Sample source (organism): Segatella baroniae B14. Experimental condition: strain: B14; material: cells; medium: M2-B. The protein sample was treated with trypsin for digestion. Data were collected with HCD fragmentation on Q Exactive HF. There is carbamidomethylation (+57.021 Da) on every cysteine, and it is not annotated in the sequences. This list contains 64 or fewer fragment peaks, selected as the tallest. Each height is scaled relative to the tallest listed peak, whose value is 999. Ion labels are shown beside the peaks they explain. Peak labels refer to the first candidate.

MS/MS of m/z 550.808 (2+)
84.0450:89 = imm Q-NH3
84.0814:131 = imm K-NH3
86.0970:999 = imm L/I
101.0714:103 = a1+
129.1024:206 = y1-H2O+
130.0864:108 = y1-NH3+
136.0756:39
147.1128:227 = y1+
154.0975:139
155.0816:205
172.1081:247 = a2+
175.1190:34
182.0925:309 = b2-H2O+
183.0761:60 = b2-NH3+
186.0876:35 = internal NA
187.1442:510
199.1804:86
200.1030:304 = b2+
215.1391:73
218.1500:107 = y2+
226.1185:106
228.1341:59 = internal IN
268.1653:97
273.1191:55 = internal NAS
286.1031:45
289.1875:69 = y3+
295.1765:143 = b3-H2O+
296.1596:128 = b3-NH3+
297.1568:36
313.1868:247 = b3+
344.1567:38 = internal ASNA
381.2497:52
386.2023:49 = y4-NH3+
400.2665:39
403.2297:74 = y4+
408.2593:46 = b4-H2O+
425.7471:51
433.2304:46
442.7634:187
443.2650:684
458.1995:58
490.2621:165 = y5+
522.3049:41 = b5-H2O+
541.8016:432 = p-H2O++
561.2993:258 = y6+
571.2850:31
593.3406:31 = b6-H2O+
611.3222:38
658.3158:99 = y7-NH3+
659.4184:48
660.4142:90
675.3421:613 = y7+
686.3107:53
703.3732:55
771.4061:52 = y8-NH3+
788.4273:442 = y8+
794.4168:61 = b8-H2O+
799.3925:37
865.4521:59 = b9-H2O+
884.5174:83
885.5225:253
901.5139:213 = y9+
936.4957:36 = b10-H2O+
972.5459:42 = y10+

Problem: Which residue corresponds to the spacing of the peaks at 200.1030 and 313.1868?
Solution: The gap amounts to 113.0838; the matching residue is leucine or isoleucine (L/I) at residue mass 113.0841.

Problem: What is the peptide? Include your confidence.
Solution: QAIINASNAAK (99%)

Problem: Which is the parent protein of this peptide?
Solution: OmpA-related protein (PBR_2166, D8DWT8), residues 673 to 683.

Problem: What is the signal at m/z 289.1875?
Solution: m/z 289.1875 is labelled y3+, which refers to the last 3 residues (AAK), charge 1+.

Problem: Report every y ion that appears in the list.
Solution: y1, y2, y3, y4, y5, y6, y7, y8, y9 and y10.

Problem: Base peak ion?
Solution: Assignment for m/z 86.0970: imm L/I, i.e. the immonium ion of leucine or isoleucine.